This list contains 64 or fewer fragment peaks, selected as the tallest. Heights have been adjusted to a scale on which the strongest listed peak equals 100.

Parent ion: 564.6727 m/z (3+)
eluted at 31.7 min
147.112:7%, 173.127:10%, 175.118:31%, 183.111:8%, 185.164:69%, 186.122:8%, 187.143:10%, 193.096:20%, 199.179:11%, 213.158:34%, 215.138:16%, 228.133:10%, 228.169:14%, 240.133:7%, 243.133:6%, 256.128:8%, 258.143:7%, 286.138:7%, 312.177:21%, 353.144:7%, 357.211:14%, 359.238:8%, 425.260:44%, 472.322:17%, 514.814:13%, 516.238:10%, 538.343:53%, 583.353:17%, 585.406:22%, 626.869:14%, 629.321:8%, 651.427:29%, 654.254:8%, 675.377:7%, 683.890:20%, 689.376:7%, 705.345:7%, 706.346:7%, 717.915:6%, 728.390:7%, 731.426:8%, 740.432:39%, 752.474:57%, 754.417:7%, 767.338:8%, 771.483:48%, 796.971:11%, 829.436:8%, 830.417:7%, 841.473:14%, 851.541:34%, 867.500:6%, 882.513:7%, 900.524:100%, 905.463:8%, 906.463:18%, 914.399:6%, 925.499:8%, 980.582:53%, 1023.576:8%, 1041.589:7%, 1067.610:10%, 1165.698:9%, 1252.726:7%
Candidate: VLLNSK[Carbamidomethyl]EVTIILHR (confidence 90%)
Modified residues: carbamidomethylation on K6
Formula: C76H134N22O21
Mass error: -7.7 ppm
Bonds covered: 13 of 13
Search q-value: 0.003
Protein match: Phosphoribosyltransferase (Fjoh_4547, A5FB68)
Protein's organism: Flavobacterium johnsoniae
Neutral mass: 1690.996 Da
Order not shown by the fragments: none
Ions assigned:
175.12 → y1
185.16 → a2
187.14 → int TI-CO
213.16 → b2
215.14 → int TI
228.13 → int LN
312.18 → y2
425.26 → y3
516.24 → int NSK[Carbamidomethyl]E
538.34 → y4
583.35 → y9++
626.87 → y10++
651.43 → y5
675.38 → y11-NH3++
683.89 → y11++
731.43 → y12-H2O++
740.43 → y12++
752.47 → y6
796.97 → y13++
841.47 → b7
851.54 → y7
980.58 → y8
1023.58 → b9-H2O
1041.59 → b9
1165.70 → y9
1252.73 → y10

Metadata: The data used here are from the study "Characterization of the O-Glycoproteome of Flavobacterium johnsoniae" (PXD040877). Source species: Flavobacterium johnsoniae UW101. Experimental condition: strain: UW101; material: soluble fraction; extract: SDS-PAGE gel bands, trypsin digest. The peptides come from proteins digested with trypsin. Run on Orbitrap Fusion Lumos.